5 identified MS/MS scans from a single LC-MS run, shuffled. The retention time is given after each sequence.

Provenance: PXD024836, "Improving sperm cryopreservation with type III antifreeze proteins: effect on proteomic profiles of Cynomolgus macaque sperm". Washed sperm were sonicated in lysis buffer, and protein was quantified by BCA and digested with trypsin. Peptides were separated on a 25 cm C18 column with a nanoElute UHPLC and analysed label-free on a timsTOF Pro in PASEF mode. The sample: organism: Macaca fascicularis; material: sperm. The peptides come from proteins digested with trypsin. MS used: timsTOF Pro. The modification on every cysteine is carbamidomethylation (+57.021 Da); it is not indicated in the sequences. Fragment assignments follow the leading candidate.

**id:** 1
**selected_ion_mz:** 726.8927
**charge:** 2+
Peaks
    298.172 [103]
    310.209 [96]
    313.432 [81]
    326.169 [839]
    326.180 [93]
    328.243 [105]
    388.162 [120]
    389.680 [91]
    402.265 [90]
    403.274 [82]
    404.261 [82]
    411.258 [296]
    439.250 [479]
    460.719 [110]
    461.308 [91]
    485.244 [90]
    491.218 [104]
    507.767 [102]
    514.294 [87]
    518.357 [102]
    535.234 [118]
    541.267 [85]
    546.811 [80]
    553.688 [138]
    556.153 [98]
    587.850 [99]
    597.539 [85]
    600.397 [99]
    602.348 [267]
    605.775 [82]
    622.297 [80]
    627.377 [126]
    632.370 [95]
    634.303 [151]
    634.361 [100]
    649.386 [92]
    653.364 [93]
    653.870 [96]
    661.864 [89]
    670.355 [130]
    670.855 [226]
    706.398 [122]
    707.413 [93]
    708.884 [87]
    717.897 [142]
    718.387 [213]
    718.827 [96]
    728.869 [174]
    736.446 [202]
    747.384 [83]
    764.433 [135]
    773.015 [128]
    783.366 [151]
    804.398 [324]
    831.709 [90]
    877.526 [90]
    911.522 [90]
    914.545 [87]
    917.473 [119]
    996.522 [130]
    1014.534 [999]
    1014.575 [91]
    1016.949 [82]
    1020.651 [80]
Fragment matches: y3 at 388.162; y4 at 535.234; y5 at 634.303; y6 at 747.384; y7 at 804.398; y8 at 917.473; y9 at 1014.534; y9++ at 507.767; y12++ at 670.355; b3 at 326.169; b4 at 439.250; b6 at 649.386; b7 at 706.398; y9-H2O at 996.522; a3 at 298.172; a4 at 411.258; parent-H2O++ at 717.897; parent-NH3++ at 718.387; internal VFHT at 485.244; internal PIGLVF at 627.377
Rank 1: LPDLPIGLVFHTM
P(correct): 99%
Elution time: 82.6 minutes

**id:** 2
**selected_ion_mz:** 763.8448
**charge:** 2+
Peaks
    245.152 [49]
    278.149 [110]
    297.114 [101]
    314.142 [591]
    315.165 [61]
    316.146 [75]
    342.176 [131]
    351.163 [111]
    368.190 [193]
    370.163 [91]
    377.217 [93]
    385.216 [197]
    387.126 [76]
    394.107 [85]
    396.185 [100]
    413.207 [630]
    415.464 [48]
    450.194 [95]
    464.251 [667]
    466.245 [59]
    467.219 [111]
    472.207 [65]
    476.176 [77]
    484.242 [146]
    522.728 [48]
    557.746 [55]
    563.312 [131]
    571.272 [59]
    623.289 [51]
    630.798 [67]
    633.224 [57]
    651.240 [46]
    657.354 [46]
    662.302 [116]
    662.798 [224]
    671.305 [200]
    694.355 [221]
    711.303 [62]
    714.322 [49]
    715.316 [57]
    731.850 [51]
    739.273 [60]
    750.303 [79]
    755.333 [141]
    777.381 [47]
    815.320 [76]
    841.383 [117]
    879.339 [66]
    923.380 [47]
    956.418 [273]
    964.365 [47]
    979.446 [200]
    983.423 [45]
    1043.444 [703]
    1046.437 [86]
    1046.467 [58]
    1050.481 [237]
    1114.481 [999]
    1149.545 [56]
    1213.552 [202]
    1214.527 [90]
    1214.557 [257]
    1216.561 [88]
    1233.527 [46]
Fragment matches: y2 at 278.149; y3 at 377.217; y4 at 464.251; y5 at 563.312; y6 at 694.355; y7 at 841.383; y8 at 956.418; y9 at 1043.444; y10 at 1114.481; y10++ at 557.746; y11 at 1213.552; y12++ at 671.305; b3 at 314.142; b4 at 413.207; b5 at 484.242; b6 at 571.272; b9 at 964.365; y9-CH4SO at 979.446; y10-CH4SO at 1050.481; y11-CH4SO at 1149.545; y12-H2O++ at 662.302; y12-NH3++ at 662.798; b3-NH3 at 297.114; b4-NH3 at 396.185; b5-H2O at 466.245; b5-NH3 at 467.219; b8-H2O at 815.320; b10-NH3 at 1046.437; a4 at 385.216; parent-CH4SO++ at 731.850; parent-NH3++ at 755.333; internal NQV at 342.176; internal DM[Oxidation]M at 394.107; y11 isotope at 1214.557
Rank 1: ANQVASDM[Oxidation]MVSVMK
P(correct): 98%
Elution time: 25.8 minutes

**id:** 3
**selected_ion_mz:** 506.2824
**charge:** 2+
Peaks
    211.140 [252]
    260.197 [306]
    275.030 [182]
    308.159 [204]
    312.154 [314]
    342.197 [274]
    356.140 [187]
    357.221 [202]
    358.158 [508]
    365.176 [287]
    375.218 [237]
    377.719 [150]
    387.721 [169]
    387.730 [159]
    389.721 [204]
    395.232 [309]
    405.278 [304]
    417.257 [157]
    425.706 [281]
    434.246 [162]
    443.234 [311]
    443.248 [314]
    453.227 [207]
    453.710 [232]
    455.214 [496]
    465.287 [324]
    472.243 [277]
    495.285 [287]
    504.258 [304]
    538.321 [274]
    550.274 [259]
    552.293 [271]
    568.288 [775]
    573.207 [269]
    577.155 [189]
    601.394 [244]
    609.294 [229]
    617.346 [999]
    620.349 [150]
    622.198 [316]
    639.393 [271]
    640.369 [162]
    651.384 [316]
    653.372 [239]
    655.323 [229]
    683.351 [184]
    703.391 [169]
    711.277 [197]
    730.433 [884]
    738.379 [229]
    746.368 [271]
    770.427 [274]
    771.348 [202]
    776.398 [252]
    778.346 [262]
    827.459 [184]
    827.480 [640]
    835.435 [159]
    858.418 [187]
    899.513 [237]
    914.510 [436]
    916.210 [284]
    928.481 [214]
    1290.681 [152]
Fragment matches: y2 at 260.197; y3 at 375.218; y4 at 504.258; y5 at 617.346; y6 at 730.433; y7 at 827.480; y8 at 914.510; b4 at 395.232; internal IED at 358.158
Rank 1: PSPLIEDLK
P(correct): 99%
Elution time: 52.9 minutes

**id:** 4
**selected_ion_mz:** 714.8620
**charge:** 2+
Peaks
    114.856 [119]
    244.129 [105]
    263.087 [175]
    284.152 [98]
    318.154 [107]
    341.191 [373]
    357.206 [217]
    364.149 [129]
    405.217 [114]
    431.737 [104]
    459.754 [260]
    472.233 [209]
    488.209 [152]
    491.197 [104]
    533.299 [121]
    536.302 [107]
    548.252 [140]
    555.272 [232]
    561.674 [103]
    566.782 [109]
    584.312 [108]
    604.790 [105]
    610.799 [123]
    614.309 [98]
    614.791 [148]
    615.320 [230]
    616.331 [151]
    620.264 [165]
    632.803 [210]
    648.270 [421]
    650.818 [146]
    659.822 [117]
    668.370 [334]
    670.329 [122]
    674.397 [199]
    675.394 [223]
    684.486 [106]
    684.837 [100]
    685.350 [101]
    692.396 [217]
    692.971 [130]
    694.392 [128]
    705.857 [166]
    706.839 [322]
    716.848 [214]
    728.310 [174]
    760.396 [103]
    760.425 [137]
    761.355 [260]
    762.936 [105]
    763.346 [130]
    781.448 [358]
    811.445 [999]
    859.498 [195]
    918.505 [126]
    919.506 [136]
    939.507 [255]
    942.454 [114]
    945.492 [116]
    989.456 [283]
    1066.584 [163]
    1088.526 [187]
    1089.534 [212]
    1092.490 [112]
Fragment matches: y3 at 341.191; y5 at 555.272; y6 at 668.370; y7 at 781.448; y8 at 918.505; y8++ at 459.754; y9++ at 533.299; b3 at 364.149; b5 at 648.270; b6 at 761.355; b8 at 989.456; b9 at 1088.526; y11-H2O++ at 670.329; b11-H2O++ at 632.803; parent-H2O++ at 705.857; y8 isotope at 919.506; b9 isotope at 1089.534
Rank 1: AEYFHILDVHGK
P(correct): 99%
Elution time: 47.3 minutes

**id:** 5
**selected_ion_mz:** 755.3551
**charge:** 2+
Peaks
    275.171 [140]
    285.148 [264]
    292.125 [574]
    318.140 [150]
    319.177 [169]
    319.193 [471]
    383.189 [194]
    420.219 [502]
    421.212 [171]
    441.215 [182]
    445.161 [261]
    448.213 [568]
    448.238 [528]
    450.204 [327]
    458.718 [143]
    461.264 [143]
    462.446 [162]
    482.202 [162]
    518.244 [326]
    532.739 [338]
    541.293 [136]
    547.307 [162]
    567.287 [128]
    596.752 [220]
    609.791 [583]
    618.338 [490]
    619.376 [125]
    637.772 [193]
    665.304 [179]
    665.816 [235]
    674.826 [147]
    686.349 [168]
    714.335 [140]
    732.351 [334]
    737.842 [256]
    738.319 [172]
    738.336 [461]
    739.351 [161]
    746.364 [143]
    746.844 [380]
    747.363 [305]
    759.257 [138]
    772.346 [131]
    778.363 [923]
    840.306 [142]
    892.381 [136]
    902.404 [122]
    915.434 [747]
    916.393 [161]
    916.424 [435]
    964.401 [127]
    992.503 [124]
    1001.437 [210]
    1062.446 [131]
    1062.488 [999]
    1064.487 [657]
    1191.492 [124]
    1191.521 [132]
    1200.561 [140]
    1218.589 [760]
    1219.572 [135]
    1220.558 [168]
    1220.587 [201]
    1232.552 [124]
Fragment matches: y3 at 319.193; y4 at 448.238; y5 at 547.307; y6 at 618.338; y7 at 778.363; y8 at 915.434; y11 at 1218.589; y11++ at 609.791; b2 at 292.125; b4 at 448.213; b6 at 732.351; b7 at 892.381; b8++ at 482.202; b9 at 1062.488; b10 at 1191.521; y11-H2O at 1200.561; y12-NH3++ at 665.304; b6-H2O at 714.335; b11-H2O++ at 637.772; a4 at 420.219; parent-H2O++ at 746.364; parent-NH3++ at 746.844; internal FHC at 445.161
Rank 1: YQGVFHCAVETAK
P(correct): 99%
Elution time: 22.4 minutes